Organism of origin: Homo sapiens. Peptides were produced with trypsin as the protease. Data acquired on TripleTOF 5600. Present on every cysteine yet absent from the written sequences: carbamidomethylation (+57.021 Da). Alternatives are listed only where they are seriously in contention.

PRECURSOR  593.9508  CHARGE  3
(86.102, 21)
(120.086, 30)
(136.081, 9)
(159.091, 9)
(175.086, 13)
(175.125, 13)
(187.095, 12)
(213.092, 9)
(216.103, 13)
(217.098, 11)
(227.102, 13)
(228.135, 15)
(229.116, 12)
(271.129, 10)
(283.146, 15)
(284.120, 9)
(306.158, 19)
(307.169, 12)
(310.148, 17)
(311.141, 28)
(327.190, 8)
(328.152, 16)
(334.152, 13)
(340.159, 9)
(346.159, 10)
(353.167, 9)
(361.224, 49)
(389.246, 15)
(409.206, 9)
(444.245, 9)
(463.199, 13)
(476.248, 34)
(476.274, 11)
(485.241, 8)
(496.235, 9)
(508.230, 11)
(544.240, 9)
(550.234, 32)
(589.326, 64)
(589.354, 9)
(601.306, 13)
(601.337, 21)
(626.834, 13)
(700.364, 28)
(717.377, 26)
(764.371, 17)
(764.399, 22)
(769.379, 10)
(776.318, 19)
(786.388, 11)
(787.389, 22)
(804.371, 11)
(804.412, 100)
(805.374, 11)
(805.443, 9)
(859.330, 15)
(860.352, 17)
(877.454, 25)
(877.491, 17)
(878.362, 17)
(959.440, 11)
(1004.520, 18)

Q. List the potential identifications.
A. {"FWESPETVSQLDSVR": "near certain, 99%"}

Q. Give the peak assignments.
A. [(361.224, "y3"), (476.248, "y4"), (589.326, "y5"), (717.377, "y6"), (804.412, "y7"), (1004.520, "y9"), (334.152, "b2"), (463.199, "b3"), (550.234, "b4"), (776.318, "b6"), (700.364, "y6-NH3"), (787.389, "y7-NH3"), (306.158, "a2"), (227.102, "int. PE"), (229.116, "int. LD"), (159.091, "immonium W")]

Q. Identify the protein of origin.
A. SWI/SNF complex subunit SMARCC1 (SMARCC1, Q92922), residues 42 to 56.

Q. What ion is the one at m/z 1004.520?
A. The ion observed at m/z 1004.520 is y9. It represents the last 9 residues (TVSQLDSVR), charge 1+.